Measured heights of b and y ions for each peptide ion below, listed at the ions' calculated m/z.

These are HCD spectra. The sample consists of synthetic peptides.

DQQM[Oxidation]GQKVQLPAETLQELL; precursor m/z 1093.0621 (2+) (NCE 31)
132.102 7 y1
244.093 7 b2
245.186 8 y2
372.151 14 b3
374.229 4 y3
502.287 11 y4
519.187 15 b4
530.248 2 b9 2+
576.208 4 b5
586.790 6 b10 2+
615.371 3 y5
635.316 3 b11 2+
670.835 7 b12 2+
704.267 20 b6
716.419 1 y6
735.356 13 b13 2+
785.880 24 b14 2+
832.362 6 b7
842.422 11 b15 2+
906.451 14 b16 2+
931.430 30 b8
970.973 35 b17 2+
1013.551 39 y9
1027.515 5 b18 2+
1035.549 3 y18 2+
1059.489 33 b9
1126.635 7 y10
1172.573 100 b10
1254.694 1 y11
1340.663 5 b12
1469.705 6 b13
1481.857 2 y13

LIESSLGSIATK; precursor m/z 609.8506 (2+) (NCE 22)
147.113 3 y1
227.175 65 b2
248.160 5 y2
319.198 6 y3
356.218 17 b3
432.282 3 y4
443.250 6 b4
496.767 11 y10 2+
519.314 6 y5
530.282 6 b5
553.309 7 y11 2+
576.335 36 y6
643.366 7 b6
689.419 16 y7
700.388 2 b7
776.451 14 y8
787.420 1 b8
863.483 34 y9
900.504 1 b9
971.541 2 b10
992.526 100 y10
1072.589 1 b11
1105.610 3 y11

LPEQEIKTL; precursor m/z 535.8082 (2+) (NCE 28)
132.102 5 y1
211.144 7 b2
233.150 24 y2
340.187 4 b3
361.245 10 y3
419.737 1 b7 2+
468.245 3 b4
470.261 23 b8 2+
474.329 5 y4
479.266 100 y8 2+
597.288 17 b5
603.371 4 y5
710.372 13 b6
731.430 8 y6
838.467 17 b7
860.472 14 y7
939.515 3 b8
957.525 14 y8

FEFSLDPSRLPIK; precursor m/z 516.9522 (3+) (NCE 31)
147.113 23 y1
260.197 2 y2
277.118 71 b2
357.250 12 y3
405.763 63 y7 2+
424.187 3 b3
463.277 11 y8 2+
470.334 3 y4
511.219 2 b4
519.819 15 y9 2+
540.261 2 b9 2+
563.335 42 y10 2+
636.869 100 y11 2+
701.390 25 y12 2+
713.467 5 y6
810.520 75 y7
925.547 21 y8
1038.631 9 y9
1125.663 7 y10

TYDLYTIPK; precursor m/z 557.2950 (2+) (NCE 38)
147.113 29 y1
244.166 100 y2
265.118 23 b2
357.250 9 y3
380.145 23 b3
425.239 1 y7 2+
458.297 5 y4
493.229 26 b4
621.361 7 y5
656.293 1 b5
734.445 5 y6
849.472 8 y7

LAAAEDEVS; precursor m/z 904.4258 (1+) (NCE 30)
106.050 2 y1
185.128 46 b2
205.118 6 y2
256.166 100 b3
327.203 50 b4
334.161 2 y3
449.188 2 y4
456.245 36 b5
571.272 61 b6
578.230 3 y5
649.268 3 y6
700.315 58 b7
720.305 2 y7
799.383 12 b8